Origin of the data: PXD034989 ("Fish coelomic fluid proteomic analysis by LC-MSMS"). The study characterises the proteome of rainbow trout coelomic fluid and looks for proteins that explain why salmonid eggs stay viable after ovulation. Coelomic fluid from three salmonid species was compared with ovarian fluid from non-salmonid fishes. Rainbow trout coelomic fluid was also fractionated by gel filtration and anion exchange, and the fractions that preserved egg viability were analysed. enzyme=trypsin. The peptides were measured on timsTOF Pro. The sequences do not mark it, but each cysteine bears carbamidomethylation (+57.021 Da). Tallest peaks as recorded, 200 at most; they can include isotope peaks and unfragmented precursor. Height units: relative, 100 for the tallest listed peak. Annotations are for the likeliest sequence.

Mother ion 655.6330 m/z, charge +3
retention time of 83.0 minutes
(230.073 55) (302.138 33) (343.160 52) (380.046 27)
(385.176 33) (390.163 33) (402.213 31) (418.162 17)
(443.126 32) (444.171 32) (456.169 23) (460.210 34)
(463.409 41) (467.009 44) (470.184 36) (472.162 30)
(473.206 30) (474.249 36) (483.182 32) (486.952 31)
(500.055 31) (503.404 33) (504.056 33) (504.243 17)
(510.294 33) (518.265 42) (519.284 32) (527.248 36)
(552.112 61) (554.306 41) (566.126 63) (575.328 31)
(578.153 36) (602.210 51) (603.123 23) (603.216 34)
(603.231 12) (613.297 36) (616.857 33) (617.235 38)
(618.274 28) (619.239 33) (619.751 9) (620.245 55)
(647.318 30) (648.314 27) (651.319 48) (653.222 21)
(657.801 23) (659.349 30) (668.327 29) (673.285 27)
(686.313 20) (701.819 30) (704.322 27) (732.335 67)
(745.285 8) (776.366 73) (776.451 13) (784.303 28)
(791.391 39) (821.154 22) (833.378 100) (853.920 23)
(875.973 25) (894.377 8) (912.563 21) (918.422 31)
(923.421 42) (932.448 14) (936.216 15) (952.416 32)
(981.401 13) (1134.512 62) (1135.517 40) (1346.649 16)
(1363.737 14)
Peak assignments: 518.265 y4, 647.318 y5, 776.366 y6, 833.378 y7, 932.448 y8, 1134.512 y10, 1346.649 y12, 230.073 b2, 343.160 b3, 619.239 b5, 732.335 b6, 918.422 b8, 602.210 b5-NH3, 668.327 b6-CH4SO, 444.171 EEAN internal, 603.216 b5-NH3 isotope, 1135.517 y10 isotope
Sequences that fit:
- DNIEM[+15.9949]IVSDVGEEANWK, 0.99
Mods: oxidation on M5
Chemical formula: C83H129N21O32S
Calculated mass: 1963.8833 Da
Precursor error: -3.1 ppm
Intensity explained: 30%
Bond coverage: 11 of 16
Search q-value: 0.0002
Precursor neutral mass: 1963.877 Da
Order not shown by the fragments: D1-N2, E4-M5, A14-K17